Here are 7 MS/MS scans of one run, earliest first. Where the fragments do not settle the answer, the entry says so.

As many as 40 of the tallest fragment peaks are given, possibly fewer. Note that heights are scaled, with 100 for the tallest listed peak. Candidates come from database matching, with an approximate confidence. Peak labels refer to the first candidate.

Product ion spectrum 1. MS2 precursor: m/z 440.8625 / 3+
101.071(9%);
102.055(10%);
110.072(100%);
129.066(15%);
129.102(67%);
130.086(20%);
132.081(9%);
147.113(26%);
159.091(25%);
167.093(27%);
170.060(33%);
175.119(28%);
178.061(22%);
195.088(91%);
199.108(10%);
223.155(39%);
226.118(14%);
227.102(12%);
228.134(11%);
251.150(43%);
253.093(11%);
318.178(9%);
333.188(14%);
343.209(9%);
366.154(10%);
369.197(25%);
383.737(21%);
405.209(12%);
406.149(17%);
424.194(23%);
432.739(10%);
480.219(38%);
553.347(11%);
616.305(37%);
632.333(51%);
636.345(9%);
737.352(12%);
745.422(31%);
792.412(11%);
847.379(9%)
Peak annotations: 175.119 y1, 369.197 y2, 847.379 y6, 424.194 y6^2+, 102.055 imm(E), 110.072 imm(H), 159.091 imm(W)
Call: WASEPEHDH(cam)R
Certainty: 40%
Also possible: none

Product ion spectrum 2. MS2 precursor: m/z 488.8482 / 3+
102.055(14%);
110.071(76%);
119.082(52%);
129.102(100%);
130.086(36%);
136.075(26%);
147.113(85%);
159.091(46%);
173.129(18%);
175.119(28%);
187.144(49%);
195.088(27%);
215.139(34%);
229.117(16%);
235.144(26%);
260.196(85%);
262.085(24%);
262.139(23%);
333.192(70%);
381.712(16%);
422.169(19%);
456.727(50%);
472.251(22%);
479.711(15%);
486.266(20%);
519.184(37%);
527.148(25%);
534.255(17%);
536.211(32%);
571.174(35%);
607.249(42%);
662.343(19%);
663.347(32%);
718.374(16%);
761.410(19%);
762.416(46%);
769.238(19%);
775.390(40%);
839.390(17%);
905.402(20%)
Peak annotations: 147.113 y1, 262.139 y2, 422.169 y3, 536.211 y4, 607.249 y5, 262.085 b2, 571.174 b5, 129.102 y1-H2O, 130.086 y1-NH3, 519.184 y4-NH3, 769.238 b7-H2O, 102.055 imm(E)
Call: TC(cam)VADESAANC(cam)DK plus an aluminium ion in place of three protons (+23.958 Da), site not determined
Certainty: 90%
Also possible: none

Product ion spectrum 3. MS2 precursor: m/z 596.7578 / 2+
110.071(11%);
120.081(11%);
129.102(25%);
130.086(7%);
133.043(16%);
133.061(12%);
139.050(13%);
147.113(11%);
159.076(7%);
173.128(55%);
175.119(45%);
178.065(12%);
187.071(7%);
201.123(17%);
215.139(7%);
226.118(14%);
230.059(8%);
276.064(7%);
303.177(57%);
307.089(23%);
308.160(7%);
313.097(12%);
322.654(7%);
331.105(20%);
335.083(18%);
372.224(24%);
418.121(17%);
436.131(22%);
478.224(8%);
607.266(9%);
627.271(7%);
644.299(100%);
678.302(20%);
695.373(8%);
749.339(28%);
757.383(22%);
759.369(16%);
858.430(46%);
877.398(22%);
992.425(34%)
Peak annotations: 175.119 y1, 303.177 y2, 644.299 y5, 322.654 y5^2+, 757.383 y6, 858.430 y7, 335.083 b2, 436.131 b3, 627.271 y5-NH3, 418.121 b3-H2O, 133.043 a1, 307.089 a2, 215.139 int TL
Call: C(cam)C(pam)TLPEDQR
Certainty: 90%
Also possible: none

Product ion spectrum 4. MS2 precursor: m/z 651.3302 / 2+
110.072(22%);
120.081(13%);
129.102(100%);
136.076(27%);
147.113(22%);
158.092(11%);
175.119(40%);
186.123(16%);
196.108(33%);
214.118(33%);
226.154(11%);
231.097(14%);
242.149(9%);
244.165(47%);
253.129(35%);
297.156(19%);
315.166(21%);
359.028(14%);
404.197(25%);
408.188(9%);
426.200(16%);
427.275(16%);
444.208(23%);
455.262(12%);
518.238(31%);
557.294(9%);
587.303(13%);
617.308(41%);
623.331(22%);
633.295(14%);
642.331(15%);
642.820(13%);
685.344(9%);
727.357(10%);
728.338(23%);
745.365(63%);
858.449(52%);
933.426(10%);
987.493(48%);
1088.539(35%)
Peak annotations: 147.113 y1, 244.165 y2, 404.197 y3, 518.238 y4, 617.308 y5, 745.365 y6, 858.449 y7, 987.493 y8, 1088.539 y9, 214.118 b2, 315.166 b3, 444.208 b4, 557.294 b5, 129.102 y1-H2O, 226.154 y2-H2O, 728.338 y6-NH3, 196.108 b2-H2O, 297.156 b3-H2O, 426.200 b4-H2O, 186.123 a2, 642.820 precursor-NH3^2+, 231.097 int TE, 242.149 int IQ, 455.262 int IQVN
Call: (fo)-GKTEIQVNC(cam)PK
Certainty: 80%
Also possible: GK(fo)TEIQVNC(cam)PK, probability 5%

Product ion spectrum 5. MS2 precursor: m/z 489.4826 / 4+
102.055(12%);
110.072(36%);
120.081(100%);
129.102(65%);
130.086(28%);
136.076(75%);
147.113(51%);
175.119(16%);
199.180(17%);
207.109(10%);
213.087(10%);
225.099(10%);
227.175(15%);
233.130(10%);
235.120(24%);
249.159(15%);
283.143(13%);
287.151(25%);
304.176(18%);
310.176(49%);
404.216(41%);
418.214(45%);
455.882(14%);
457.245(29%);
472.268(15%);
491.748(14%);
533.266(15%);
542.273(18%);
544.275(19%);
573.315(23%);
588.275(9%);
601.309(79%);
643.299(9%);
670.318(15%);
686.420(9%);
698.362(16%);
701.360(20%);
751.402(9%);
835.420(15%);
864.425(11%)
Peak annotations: 147.113 y1, 310.176 y2, 457.245 y3, 544.275 y4, 670.318 y6, 304.176 b2, 472.268 b4, 601.309 b5, 698.362 b6, 835.420 b7, 418.214 b7^2+, 491.748 b8^2+, 542.273 b9^2+, 643.299 b11^2+, 129.102 y1-H2O, 130.086 y1-NH3, 287.151 b2-NH3, 533.266 b9-H2O^2+, 573.315 a5, 235.120 int PH, 102.055 imm(E), 110.072 imm(H), 120.081 imm(F), 136.076 imm(Y)
Call: FRPAEPHFTSDGS(-h2o)SFYK
Certainty: 75%
Also possible: FRPAEPHFTSDGSS(-h2o)FYK, probability 5%

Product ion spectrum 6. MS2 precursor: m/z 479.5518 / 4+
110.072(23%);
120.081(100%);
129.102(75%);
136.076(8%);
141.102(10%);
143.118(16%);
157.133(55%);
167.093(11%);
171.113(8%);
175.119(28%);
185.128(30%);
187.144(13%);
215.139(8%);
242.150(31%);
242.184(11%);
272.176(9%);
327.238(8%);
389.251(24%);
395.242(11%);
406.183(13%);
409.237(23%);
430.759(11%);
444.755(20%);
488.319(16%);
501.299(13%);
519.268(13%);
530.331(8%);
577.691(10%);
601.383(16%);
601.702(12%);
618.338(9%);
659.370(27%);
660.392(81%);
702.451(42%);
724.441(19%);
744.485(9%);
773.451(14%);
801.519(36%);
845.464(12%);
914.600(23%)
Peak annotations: 175.119 y1, 389.251 y3, 488.319 y4, 702.451 y6, 801.519 y7, 914.600 y8, 660.392 y12^2+, 724.441 y13^2+, 577.691 y16^3+, 185.128 b2, 242.150 b3, 501.299 b10^2+, 157.133 a2, 143.118 int GL-CO, 171.113 int GL, 187.144 int TL-CO, 215.139 int TL, 406.183 int PGGH(cam), 519.268 int PGGH(cam)L, 618.338 int PGGH(cam)LV, 110.072 imm(H)
Call: LAGLLKPGGH(cam)LVTLVTLR
Certainty: 70%
Also possible: none

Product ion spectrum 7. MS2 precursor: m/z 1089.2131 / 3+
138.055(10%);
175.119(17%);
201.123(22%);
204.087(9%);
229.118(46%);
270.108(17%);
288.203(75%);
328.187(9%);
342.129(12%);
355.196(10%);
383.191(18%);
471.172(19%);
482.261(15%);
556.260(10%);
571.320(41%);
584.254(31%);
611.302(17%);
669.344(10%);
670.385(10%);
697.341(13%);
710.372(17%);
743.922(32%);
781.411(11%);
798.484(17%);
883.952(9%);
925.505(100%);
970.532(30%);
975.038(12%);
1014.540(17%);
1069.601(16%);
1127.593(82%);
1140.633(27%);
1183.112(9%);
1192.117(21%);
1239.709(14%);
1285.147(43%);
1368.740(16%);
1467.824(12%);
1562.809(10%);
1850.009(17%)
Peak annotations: 175.119 y1, 743.922 y13^2+, 1014.540 y18^2+, 1127.593 y20^2+, 1192.117 y21^2+, 1285.147 y22^2+, 584.254 b5, 697.341 b6, 1183.112 y21-H2O^2+, 556.260 a5, 669.344 a6, 328.187 int LDV, 342.129 int PED, 383.191 int DVPA, 471.172 int PEDE
Call: IPEDEIWQ(deam)PEPESLDVPARPITSTFLER
Certainty: 90%
Also possible: none

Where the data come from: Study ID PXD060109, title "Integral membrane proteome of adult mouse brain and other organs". The biological source of the sample is Mus musculus. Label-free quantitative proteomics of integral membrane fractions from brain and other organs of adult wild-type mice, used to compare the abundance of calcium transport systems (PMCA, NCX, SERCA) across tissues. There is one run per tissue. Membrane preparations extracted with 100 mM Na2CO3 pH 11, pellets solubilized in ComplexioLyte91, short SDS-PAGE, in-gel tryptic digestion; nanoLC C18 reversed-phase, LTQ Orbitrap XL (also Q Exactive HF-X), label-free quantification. Recorded for this sample: genotype: wild type; material: lung; extract: integral membrane fraction (carbonate-extracted); time: adult. The enzyme used for digestion was trypsin.